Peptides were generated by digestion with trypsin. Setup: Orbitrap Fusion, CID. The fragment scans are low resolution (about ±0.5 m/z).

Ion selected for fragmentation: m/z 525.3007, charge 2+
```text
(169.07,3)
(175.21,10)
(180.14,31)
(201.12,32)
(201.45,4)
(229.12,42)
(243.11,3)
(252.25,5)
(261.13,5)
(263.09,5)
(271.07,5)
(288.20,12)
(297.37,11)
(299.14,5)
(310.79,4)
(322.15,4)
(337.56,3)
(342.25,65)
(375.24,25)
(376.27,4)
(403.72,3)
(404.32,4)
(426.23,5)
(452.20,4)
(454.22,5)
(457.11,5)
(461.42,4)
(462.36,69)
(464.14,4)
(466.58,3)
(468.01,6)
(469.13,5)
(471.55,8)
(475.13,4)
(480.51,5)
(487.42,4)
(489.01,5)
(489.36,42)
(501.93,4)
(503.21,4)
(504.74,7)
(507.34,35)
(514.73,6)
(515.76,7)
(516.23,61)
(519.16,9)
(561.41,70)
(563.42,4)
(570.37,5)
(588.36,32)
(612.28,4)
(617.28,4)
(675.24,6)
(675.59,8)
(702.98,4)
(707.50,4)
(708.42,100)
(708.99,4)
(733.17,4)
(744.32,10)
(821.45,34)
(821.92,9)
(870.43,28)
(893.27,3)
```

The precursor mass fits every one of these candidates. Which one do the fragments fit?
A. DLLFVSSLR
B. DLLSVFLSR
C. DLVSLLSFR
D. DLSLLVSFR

Pick A, DLLFVSSLR.

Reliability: very high
What each peak is:
* 175.21 = y1
* 201.12 = a2
* 229.12 = b2
* 288.20 = y2
* 342.25 = b3
* 375.24 = y3
* 376.27 = y3 iso1
* 462.36 = y4
* 489.36 = b4
* 516.23 = p-H2O^2
* 561.41 = y5
* 570.37 = b5-H2O
* 588.36 = b5
* 675.59 = b6
* 708.42 = y6
* 744.32 = b7-H2O
* 821.45 = y7